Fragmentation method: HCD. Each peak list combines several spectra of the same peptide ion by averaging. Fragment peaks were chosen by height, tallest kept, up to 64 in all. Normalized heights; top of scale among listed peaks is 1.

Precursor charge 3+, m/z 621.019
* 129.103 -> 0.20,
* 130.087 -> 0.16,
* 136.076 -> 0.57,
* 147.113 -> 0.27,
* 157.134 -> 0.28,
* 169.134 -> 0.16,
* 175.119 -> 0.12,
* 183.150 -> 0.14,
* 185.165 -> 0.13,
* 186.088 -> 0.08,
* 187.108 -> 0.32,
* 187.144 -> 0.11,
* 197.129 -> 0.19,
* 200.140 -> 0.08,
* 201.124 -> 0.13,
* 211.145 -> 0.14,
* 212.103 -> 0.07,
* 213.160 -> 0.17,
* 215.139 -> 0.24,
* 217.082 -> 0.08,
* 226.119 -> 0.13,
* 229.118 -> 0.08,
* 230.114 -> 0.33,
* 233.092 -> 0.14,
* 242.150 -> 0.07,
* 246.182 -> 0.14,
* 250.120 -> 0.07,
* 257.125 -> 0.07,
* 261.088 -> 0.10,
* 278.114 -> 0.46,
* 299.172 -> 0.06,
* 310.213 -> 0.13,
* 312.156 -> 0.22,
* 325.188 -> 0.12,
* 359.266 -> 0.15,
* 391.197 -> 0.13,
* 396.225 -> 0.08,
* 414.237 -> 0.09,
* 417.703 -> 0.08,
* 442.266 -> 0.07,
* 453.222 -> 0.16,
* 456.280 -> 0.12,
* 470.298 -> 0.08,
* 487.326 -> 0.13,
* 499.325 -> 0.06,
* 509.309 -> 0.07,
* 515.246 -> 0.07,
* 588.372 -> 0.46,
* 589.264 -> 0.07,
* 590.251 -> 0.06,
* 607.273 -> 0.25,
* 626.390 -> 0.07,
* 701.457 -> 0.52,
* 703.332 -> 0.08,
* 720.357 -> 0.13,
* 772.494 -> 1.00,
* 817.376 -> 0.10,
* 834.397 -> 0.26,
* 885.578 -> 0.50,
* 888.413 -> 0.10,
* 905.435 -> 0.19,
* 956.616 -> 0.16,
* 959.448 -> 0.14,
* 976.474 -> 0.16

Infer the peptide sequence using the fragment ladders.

A precursor at m/z 621.019 with charge 3+ means a neutral mass of 1860.035 Da.

Start at 19.018 (water plus a proton) and follow the y series from the C-terminus:
y1 147.113: +128.095 = K
y2 246.182: +99.069 = V
y3 359.266: +113.084 = L/I
y4 487.326: +128.060 = Q
y5 588.372: +101.046 = T
y6 701.457: +113.085 = L/I
y7 772.494: +71.037 = A
y8 885.578: +113.084 = L/I
y9 956.616: +71.038 = A
From the last y ion up to MH+: 904.43 = a stretch of undetermined residues

b series, read from the N-terminus, beginning at a proton (1.007):
b2 278.114: +277.107 = a gap consistent with N + Y
b3 391.197: +113.083 = L/I
b5 607.273: +216.076 = a gap consistent with C + L/I, or D + T, or E + S
b6 720.357: +113.084 = L/I
b7 834.397: +114.040 = N
b8 905.435: +71.038 = A
b9 976.474: +71.039 = A

These steps get as far as <277.107>L<216.076>LNAALALTQLVK, leaving the gaps open. Each L may be isoleucine.

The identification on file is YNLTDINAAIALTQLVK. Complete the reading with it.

277.107 = YN (calculated 277.106)
216.076 = TD (calculated 216.075)
Peptide mass: 1860.036 Da (calculated).

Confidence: 99%
Assigned peaks:
129.10: y1-H2O
130.09: y1-NH3
136.08: immonium Y
147.11: y1
185.17: int(LV-CO)
186.09: int(NA)
187.14: int(LT-CO)
197.13: int(LT-H2O)
201.12: int(DI-CO)
212.10: int(TQ-H2O)
213.16: int(LV)
215.14: int(LT)
217.08: int(TD)
229.12: int(DI)
230.11: int(TQ)
242.15: int(QL)
246.18: y2
250.12: a2
257.13: int(NAA)
261.09: b2-NH3
278.11: b2
299.17: int(INA)
359.27: y3
391.20: b3
414.24: int(ALTQ)
442.27: int(TQLV)
456.28: int(LTQL)
470.30: y4-NH3
487.33: y4
588.37: y5
589.26: b5-H2O
590.25: b5-NH3
607.27: b5
701.46: y6
703.33: b6-NH3
720.36: b6
772.49: y7
817.38: b7-NH3
834.40: b7
885.58: y8
888.41: b8-NH3
905.44: b8
956.62: y9
959.45: b9-NH3
976.47: b9